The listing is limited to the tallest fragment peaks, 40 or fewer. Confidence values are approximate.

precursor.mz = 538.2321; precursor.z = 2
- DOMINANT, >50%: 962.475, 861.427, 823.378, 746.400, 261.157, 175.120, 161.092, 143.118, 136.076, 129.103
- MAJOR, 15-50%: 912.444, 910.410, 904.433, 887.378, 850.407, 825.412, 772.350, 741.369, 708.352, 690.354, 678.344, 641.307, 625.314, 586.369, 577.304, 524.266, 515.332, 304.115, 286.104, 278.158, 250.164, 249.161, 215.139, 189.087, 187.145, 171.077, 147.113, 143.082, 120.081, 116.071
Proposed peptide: TSDM(+15.99)TFMAR
Confidence in the match: 90%
Could also be: TSDMTFM(+15.99)AR 5%
Chemical formula: C43H70N12O16S2; Calculated monoisotopic mass: 1074.4474 Da; Error: +2.1 ppm; Cleavages seen: 5 of 8; Residues whose order the peaks leave open: T1-S2, F6-A8
Ion assignments, taking the likeliest candidate:
Imm-F: 120.081
a2: 161.092
b2-18: 171.077
y1: 175.120
b2: 189.087
b3-18: 286.104
b3: 304.115
y4: 524.266
y5: 625.314
y6-64: 708.352
y6: 772.350
y7-64: 823.378
y7: 887.378
y8-64: 910.410
Another precursor seems to contribute: ITDC(+57.02)AQLVR (2+), giving b2 215.139, y4 515.332, y5 586.369, y6 746.400, y7 861.427, y8 962.475

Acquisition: organism=Bombyx mori. Conditions of this sample: material: whole animal; time: pupa, day 3 post-pupation; stage: pupa. Digestion: trypsin. Peptides were fragmented with HCD and the spectra were recorded on Orbitrap Exploris 480.